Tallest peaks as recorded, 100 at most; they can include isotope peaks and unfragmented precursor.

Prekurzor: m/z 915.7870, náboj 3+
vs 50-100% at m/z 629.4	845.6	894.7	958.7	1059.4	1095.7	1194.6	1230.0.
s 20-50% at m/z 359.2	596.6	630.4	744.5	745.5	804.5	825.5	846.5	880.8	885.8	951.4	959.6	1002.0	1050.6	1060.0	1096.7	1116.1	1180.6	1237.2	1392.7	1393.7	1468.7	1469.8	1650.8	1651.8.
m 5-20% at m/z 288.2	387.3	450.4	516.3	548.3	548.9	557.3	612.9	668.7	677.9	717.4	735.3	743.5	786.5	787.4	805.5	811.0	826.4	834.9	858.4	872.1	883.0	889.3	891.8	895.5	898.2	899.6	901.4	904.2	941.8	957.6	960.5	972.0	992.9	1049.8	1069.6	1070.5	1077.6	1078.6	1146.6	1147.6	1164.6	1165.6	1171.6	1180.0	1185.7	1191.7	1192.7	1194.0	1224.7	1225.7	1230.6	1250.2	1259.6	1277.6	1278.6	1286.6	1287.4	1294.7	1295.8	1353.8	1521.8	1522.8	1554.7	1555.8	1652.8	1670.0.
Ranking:
#1 (tmt)-EPSSSSLC(cam)SIDEEHLTDIEIVR 99%
Monoisotopic mass: 2744.3377 Da
Share of listed intensity explained: 53%
Organism: Homo sapiens
Stretches of unproven order: P2-S5, L7-C8, I20-R22
Identified fragments:
| m/z | ion |
|---|---|
| 387.3 | y3 |
| 516.3 | y4 |
| 629.4 | y5 |
| 744.5 | y6 |
| 845.6 | y7 |
| 958.7 | y8 |
| 1095.7 | y9 |
| 1224.7 | y10 |
| 612.9 | y10(2+) |
| 1353.8 | y11 |
| 1468.7 | y12 |
| 834.9 | y14(2+) |
| 557.3 | y14(3+) |
| 972.0 | y16(2+) |
| 359.2 | b1 |
| 717.4 | b5 |
| 804.5 | b6 |
| 1077.6 | b8 |
| 1164.6 | b9 |
| 1277.6 | b10 |
| 1392.7 | b11 |
| 1521.8 | b12 |
| 1650.8 | b13 |
| 894.7 | b14(2+) |
| 951.4 | b15(2+) |
| 1059.4 | b17(2+) |
| 1180.0 | b19(2+) |
| 786.5 | b6-H2O |
| 899.6 | b7-H2O |
| 1146.6 | b9-H2O |
| 1259.6 | b10-H2O |
| 735.3 | y19(3+) or y12(2+) |
| 745.5 | y6 isotope |
| 805.5 | b6 isotope |
| 846.5 | y7 isotope |
| 959.6 | y8 isotope |
| 1096.7 | y9 isotope |
| 1147.6 | b9-H2O isotope |
| 1278.6 | b10 isotope |
| 1393.7 | b11 isotope |
| 1522.8 | b12 isotope |

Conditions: The origin of the sample is Homo sapiens. Experimental condition: run type: fraction series; strain: Jurkat; material: cells; health: T-cell acute lymphoblastic leukemia cell line; time: 4 hours; tmt channels: vehicle (DMSO) x3, ALV1 1 µM, ALV2 1 µM; fraction: 8. Digest: trypsin. Run on Orbitrap Fusion Lumos, fragmented with CID. Fragment masses are of low resolution, good to about 0.5 m/z.